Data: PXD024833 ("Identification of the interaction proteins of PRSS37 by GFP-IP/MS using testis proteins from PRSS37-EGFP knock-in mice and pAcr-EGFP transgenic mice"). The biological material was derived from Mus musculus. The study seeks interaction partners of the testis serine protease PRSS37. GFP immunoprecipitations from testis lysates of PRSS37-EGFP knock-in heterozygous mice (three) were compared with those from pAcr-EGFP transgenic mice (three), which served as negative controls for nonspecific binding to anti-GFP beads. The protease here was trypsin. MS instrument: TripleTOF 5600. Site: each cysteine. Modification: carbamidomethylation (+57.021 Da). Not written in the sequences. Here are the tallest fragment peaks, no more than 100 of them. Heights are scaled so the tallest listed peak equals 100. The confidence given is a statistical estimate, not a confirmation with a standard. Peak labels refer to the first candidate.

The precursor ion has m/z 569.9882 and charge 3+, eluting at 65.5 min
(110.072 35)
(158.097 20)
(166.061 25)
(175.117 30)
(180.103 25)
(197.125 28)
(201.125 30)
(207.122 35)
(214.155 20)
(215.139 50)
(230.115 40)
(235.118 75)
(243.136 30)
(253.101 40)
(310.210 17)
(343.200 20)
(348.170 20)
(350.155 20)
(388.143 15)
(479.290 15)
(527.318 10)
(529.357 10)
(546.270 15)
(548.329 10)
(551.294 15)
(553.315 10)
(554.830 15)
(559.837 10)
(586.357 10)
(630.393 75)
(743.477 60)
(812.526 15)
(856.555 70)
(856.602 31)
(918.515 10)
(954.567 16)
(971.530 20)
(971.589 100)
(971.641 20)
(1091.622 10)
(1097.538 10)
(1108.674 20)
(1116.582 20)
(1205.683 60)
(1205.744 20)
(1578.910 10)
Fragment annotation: 175.117 y1 | 630.393 y5 | 743.477 y6 | 856.555 y7 | 971.589 y8 | 554.830 y9++ | 1205.683 y10 | 243.136 b2 | 954.567 y8-NH3 | 1091.622 y9-NH3 | 215.139 a2 | 207.122 internal-PH-CO | 230.115 internal-TQ | 235.118 internal-PH | 343.200 internal-ITQ | 110.072 imm(H)
Assignment: IELM(+15.99)PHDLITQLLR
P(correct): 0.99
PTMs: oxidation on M4 | Theoretical neutral mass: 1706.9389 Da | Precursor mass error: +2.2 ppm | Explained intensity: 57% | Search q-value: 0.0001 | Source protein: Gamma-tubulin complex component 2 (Tubgcp2, Q921G8) | Location: 575-588 | Order not shown by the fragments: I1-E2, L3-M4, T10-L13